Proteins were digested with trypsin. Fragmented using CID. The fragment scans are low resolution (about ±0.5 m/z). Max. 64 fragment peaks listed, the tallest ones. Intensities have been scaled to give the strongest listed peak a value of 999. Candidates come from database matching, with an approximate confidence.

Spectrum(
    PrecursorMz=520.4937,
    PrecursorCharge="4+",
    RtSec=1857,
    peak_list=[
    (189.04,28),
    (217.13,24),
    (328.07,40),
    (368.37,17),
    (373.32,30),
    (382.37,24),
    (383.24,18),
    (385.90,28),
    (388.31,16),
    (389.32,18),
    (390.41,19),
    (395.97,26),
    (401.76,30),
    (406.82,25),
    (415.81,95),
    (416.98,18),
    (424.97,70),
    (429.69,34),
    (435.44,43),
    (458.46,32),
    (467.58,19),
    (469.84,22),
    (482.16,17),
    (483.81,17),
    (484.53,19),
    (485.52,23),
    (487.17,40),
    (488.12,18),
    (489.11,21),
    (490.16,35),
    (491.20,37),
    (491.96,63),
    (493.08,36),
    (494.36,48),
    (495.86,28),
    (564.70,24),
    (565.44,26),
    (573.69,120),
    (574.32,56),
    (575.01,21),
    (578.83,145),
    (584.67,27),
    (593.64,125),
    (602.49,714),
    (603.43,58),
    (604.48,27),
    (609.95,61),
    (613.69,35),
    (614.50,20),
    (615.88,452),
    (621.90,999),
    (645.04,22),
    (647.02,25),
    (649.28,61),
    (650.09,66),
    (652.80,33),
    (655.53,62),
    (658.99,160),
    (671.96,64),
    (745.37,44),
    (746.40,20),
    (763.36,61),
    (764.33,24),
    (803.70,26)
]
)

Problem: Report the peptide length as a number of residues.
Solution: Its length is 17 residues.

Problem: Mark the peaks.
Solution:
y9^2: 573.69
y10^2 +G: 602.49
y11^2 +I: 658.99
y14^3 +KEC(+57.02): 578.83
y15^3 +E: 621.90
b2 +DT: 217.13
b6: 763.36
y10-18^2: 593.64
y15-18^3: 615.88
b6 isotope: 764.33

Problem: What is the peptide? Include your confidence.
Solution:
1. DTEKEC(+57.02)IGNYVDHEKNK - 0.99